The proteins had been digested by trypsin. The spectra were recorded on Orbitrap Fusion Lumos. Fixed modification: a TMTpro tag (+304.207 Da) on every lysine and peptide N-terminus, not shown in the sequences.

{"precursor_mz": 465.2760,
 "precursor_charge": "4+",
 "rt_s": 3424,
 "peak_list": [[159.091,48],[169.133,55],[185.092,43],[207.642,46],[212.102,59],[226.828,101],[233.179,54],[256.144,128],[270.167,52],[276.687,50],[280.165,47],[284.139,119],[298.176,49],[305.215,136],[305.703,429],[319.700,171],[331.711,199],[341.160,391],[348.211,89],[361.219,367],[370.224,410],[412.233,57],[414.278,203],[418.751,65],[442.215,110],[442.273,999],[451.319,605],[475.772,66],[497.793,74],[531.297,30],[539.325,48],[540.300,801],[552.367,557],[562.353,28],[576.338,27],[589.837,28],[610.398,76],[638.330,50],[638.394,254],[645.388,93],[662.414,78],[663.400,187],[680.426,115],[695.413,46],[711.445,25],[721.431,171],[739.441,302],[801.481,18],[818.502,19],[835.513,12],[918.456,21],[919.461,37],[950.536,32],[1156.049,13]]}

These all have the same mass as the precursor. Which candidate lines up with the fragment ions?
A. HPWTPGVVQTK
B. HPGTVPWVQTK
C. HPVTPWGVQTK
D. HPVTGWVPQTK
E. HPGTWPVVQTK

Answer C: HPVTPWGVQTK. The matched b and y ions number 9 for A, 9 for B, 14 for C, 12 for D and 9 for E.

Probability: 99%
Fragment matches:
| m/z | ion |
|---|---|
| 442.273 | b1 |
| 540.300 | b7++ |
| 451.319 | y1 |
| 552.367 | y2 |
| 370.224 | b4++ |
| 341.160 | int(PWG) |
| 361.219 | b4-H2O++ |
| 739.441 | b4 |
| 638.394 | b3 |
| 414.278 | a1 |
| 331.711 | y3-H2O++ |
| 663.400 | y3-NH3 |
| 319.700 | b3++ |
| 721.431 | b4-H2O |
| 305.215 | cleaved tag |
| 256.144 | int(PW-CO) |
| 284.139 | int(PW) |
| 680.426 | y3 |
| 662.414 | y3-H2O |
| 610.398 | a3 |
| 418.751 | b5++ |
| 270.167 | b2++ |
| 276.687 | y2++ |
| 638.330 | int(PVTPWG) |
| 298.176 | int(PVT) |
| 159.091 | imm W |
| 539.325 | b2 |
| 280.165 | int(PVT-H2O) |
| 531.297 | b7-H2O++ |
| 589.837 | b8++ |
| 711.445 | a4 |
| 818.502 | y5-H2O |